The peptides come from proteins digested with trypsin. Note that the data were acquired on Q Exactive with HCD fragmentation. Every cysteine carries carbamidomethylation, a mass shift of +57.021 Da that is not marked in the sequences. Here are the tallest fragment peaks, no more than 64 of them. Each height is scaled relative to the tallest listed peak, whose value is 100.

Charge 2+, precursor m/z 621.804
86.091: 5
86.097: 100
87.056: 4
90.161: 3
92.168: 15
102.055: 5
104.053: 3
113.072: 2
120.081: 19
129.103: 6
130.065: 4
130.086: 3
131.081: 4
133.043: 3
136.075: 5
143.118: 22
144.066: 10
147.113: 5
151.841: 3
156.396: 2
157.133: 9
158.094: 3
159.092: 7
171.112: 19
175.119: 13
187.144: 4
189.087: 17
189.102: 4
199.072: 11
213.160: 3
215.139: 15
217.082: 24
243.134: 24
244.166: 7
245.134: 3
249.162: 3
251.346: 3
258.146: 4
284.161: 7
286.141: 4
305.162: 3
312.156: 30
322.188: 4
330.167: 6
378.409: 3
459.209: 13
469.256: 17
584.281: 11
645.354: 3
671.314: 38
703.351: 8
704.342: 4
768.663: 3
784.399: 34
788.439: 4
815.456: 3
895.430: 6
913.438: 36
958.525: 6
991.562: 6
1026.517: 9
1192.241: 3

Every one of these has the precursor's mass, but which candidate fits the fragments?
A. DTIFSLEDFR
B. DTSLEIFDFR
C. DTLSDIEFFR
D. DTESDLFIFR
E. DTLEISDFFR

E = DTLEISDFFR.

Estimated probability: 99%
Assignments: {"immonium L/I": 86.10, "immonium E": 102.06, "immonium F": 120.08, "y1-NH3": 158.09, "y1": 175.12, "internal TL-CO": 187.14, "a2": 189.09, "b2-H2O": 199.07, "internal TL": 215.14, "b2": 217.08, "internal LE": 243.13, "y2-NH3": 305.16, "b3-H2O": 312.16, "y2": 322.19, "b3": 330.17, "b4": 459.21, "y3": 469.26, "y4": 584.28, "y5": 671.31, "y6": 784.40, "y7-H2O": 895.43, "y7": 913.44, "y8": 1026.52}